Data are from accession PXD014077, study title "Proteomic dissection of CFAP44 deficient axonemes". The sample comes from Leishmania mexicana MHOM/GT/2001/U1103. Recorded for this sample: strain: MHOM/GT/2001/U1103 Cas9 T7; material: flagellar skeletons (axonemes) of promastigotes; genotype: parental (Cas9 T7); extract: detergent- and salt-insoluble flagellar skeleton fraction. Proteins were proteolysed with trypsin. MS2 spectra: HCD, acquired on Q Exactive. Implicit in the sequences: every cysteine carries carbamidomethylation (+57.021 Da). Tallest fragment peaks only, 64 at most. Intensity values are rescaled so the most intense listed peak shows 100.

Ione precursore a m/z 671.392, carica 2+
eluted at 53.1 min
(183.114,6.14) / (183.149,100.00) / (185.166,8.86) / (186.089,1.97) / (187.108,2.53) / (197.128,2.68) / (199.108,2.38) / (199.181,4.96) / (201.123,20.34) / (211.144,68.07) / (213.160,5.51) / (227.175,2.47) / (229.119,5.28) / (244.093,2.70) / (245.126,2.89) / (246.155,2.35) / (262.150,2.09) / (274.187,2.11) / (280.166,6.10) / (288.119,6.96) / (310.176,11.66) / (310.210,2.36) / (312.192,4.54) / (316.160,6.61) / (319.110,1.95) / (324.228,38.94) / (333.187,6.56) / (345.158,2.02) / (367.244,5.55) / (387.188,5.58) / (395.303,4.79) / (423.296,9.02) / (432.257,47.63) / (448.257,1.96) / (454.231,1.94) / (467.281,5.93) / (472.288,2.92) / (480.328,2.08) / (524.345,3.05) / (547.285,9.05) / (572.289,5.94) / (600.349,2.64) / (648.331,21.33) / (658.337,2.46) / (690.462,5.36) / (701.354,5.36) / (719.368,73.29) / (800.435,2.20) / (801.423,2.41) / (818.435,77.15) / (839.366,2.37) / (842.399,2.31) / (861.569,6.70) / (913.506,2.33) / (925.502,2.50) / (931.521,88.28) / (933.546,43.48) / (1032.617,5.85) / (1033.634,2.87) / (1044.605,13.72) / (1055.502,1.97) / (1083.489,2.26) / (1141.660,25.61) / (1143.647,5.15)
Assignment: VTPILVATDVASR
Conf.: 99%
Monoisotopic mass: 1340.7664 Da
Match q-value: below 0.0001
Protein: Probable eukaryotic initiation factor 4A (LMXM_34_3100, E9B6I9)
Measured neutral mass: 1340.769 Da
Peak identities:
262.150	y2
333.187	y3
432.257	y4
547.285	y5
648.331	y6
719.368	y7
818.435	y8
931.521	y9
1044.605	y10
1141.660	y11
201.123	b2
524.345	b5
245.126	y2-NH3
316.160	y3-NH3
701.354	y7-H2O
913.506	y9-H2O
183.114	b2-H2O
280.166	b3-H2O
183.149	int PI-CO
185.166	int LV-CO
199.108	int TP
199.181	int IL-CO
211.144	int PI
213.160	int LV
227.175	int IL
288.119	int ATD
312.192	int TPI
324.228	int PIL
387.188	int VATD
423.296	int PILV